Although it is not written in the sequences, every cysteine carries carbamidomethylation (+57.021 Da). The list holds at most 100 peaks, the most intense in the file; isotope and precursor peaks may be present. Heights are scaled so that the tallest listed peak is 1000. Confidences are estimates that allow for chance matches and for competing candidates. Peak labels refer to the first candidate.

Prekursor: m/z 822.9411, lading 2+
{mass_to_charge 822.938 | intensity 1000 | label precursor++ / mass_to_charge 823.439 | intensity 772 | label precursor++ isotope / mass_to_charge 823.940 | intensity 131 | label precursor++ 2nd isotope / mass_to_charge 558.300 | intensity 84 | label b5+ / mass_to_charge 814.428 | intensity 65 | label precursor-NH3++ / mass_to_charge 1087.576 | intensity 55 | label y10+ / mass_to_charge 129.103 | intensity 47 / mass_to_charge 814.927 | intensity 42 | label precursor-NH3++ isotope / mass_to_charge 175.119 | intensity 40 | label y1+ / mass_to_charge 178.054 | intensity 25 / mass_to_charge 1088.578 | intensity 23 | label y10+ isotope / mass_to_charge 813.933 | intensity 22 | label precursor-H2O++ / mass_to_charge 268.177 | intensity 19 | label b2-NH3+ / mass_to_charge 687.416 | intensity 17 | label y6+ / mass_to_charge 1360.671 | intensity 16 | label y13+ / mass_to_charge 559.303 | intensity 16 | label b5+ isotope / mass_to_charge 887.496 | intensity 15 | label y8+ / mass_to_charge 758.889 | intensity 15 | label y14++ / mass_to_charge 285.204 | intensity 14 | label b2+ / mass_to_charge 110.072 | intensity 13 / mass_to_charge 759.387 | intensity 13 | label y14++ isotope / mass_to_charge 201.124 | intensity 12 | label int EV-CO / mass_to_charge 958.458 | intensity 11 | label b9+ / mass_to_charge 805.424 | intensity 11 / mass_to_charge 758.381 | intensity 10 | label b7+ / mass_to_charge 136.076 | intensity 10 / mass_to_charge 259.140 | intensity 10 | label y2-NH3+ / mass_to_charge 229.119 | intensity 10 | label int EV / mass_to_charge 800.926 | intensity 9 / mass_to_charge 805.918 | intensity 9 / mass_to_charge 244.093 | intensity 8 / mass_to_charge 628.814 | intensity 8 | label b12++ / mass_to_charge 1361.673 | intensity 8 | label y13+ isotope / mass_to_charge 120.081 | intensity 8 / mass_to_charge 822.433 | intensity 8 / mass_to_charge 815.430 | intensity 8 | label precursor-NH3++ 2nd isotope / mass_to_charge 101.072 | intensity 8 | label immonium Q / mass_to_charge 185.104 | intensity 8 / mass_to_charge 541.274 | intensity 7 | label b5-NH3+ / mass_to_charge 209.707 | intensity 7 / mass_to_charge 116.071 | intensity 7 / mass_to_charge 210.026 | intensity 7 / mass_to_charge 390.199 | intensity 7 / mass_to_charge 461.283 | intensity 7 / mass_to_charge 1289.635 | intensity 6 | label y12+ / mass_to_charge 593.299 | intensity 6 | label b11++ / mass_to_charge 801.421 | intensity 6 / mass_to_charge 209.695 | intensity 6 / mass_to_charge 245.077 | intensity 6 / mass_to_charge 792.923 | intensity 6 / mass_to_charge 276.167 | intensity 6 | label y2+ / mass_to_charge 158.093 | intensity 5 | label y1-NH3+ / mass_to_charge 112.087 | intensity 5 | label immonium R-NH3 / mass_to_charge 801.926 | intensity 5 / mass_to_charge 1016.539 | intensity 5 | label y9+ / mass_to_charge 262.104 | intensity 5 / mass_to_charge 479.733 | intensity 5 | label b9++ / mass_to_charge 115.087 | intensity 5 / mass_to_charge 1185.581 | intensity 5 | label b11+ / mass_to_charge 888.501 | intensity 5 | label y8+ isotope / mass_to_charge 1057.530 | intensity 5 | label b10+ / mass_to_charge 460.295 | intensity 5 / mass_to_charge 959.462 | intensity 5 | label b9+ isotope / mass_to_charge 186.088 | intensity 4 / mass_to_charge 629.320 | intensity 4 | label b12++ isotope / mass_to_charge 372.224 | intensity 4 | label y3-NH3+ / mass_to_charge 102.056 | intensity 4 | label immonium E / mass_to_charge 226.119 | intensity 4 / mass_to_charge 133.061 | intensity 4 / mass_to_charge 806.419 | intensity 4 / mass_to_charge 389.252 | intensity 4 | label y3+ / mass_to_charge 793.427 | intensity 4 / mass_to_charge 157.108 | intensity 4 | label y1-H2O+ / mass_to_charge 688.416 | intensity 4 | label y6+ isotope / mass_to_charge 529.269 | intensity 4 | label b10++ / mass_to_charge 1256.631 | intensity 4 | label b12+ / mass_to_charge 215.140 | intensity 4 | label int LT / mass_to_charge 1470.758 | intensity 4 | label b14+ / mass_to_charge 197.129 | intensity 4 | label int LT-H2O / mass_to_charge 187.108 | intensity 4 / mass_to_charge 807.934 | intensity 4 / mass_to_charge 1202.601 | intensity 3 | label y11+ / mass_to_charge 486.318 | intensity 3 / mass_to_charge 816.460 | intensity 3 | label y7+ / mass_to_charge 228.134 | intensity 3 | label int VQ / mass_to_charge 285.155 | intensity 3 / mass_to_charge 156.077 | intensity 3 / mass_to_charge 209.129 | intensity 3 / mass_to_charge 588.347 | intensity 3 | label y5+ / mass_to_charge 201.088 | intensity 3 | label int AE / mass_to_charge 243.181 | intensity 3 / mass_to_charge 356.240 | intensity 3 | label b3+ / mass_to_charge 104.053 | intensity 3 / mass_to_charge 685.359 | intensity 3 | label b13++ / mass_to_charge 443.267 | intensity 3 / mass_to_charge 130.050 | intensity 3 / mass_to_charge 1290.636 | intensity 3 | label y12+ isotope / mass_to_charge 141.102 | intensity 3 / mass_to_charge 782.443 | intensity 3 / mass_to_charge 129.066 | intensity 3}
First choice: KRASDAEAEVQALTR
Probability: 99%
Other candidates: none close
Modifications: none
Mass error: +5.2 ppm
Intensity explained: 90%
Cleavages seen: 14 of 14
Observed mass: 1643.868 Da
Specificity: one end was not made by the enzyme
Residues whose order the peaks leave open: none

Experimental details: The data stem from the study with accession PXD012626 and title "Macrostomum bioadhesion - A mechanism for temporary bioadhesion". Species sampled: Macrostomum lignano. Protein digestion was performed with Lys-N. Spectra from Q Exactive, fragmentation method HCD.